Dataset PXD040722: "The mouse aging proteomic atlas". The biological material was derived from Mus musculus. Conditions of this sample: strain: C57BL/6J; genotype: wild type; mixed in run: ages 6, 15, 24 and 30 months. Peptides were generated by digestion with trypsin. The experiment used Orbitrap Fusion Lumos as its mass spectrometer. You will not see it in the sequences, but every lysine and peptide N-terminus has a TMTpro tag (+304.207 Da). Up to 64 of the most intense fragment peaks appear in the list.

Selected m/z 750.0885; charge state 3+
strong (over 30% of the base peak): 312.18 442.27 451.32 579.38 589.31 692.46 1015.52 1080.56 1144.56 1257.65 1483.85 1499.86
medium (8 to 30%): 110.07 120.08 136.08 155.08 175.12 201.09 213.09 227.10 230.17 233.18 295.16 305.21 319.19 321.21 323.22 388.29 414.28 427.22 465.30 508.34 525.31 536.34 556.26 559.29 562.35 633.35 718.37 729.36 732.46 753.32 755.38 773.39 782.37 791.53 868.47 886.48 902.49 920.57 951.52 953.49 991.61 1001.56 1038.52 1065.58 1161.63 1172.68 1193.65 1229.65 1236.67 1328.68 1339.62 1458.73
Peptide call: HM(+15.99)PSLEELAEVLQK (confidence 0.99)
Chemical formula: C87[13C]14H168N20[15N]4O30S; Calculated mass: 2247.2430 Da; Precursor error: +0.3 ppm; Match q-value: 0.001; Protein: Ester hydrolase C11orf54 homolog (Q91V76); Residues: 9-22; Order taken from the database: P3-S4
Ion assignments: 110.07: immonium H, 201.09: internal AE, 295.16: b2++, 305.21: whole tag, 414.28: a1, 427.22: internal PSLE, 442.27: b1, 451.32: y1, 525.31: b2-CH4SO, 556.26: internal PSLEE, 562.35: y2-NH3, 579.38: y2, 589.31: b2, 692.46: y3, 729.36: b10++, 755.38: b4-H2O, 773.39: b4, 791.53: y4, 868.47: b5-H2O, 886.48: b5, 920.57: y5, 951.52: b6-CH4SO, 991.61: y6, 1015.52: b6, 1080.56: b7-CH4SO, 1144.56: b7, 1193.65: b8-CH4SO, 1229.65: a8, 1257.65: b8, 1328.68: b9